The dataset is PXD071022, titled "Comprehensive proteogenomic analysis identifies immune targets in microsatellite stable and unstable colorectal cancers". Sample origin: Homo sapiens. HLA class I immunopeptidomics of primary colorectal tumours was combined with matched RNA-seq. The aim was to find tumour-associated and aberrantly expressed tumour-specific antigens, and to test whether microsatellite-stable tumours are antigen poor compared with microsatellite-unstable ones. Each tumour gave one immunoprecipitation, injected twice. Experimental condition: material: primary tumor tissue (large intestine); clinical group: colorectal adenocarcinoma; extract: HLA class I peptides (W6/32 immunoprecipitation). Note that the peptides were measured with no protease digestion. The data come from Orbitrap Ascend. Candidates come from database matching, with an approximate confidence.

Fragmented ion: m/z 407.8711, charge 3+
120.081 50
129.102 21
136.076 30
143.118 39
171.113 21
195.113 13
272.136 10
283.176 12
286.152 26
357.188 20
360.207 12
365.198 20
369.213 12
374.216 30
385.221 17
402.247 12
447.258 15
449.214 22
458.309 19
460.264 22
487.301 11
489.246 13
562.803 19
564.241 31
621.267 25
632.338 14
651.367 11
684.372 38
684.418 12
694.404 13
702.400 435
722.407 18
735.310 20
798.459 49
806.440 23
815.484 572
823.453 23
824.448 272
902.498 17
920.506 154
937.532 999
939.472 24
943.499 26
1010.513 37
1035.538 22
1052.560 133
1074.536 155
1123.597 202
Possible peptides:
* REYDGNIRQA (90%)
Theoretical neutral mass: 1220.5898 Da
Mass error: +1.4 ppm
Intensity explained: 6%
Cleavages seen: 6 of 9
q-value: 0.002
Protein: Dual E2 ubiquitin-conjugating enzyme/E3 ubiquitin-protein ligase BIRC6 (BIRC6, Q9NR09)
Residues: 4725-4734
Organism: Homo sapiens
Order taken from the database: R1-E2, R8-A10
Marked peaks: b4 564.241, imm. Y 136.076, y3 374.216, b2 286.152, b5 621.267, b3 449.214, y3-NH3 357.188, b6 735.310, y4 487.301